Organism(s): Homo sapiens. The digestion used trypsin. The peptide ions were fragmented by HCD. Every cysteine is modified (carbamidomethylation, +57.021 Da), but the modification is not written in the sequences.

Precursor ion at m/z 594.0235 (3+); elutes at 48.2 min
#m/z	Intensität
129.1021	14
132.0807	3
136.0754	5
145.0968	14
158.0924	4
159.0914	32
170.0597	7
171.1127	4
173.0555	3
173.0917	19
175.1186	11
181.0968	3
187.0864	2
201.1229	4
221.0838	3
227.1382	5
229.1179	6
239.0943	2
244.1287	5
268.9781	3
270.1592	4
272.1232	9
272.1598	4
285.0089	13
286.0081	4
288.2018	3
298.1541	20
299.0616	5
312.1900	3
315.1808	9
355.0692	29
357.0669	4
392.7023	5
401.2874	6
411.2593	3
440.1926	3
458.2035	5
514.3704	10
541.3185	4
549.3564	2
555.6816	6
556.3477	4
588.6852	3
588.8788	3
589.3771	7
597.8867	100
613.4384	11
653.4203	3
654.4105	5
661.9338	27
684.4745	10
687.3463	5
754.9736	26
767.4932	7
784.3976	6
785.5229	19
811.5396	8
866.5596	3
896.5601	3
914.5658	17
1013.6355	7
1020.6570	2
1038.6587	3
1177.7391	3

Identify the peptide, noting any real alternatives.
1) DGVWKPTLVILRINR, high, 99%

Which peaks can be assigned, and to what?
y1-NH3 at 158.0924 | imm. W at 159.0914 | b2 at 173.0555 | y1 at 175.1186 | a3 at 244.1287 | b3 at 272.1232 | internal-PTL at 312.1900 | internal-WK at 315.1808 | b7++ at 392.7023 | internal-PTLV at 411.2593 | b4-H2O at 440.1926 | b4 at 458.2035 | y4-NH3 at 541.3185 | y9++ at 549.3564 | y14+++ at 555.6816 | y10-H2O++ at 588.8788 | y10-NH3++ at 589.3771 | y10++ at 597.8867 | y11-NH3++ at 653.4203 | y11++ at 661.9338 | y12++ at 754.9736 | y6-NH3 at 767.4932 | b7 at 784.3976 | y7-NH3 at 866.5596 | y10-NH3 at 1177.7391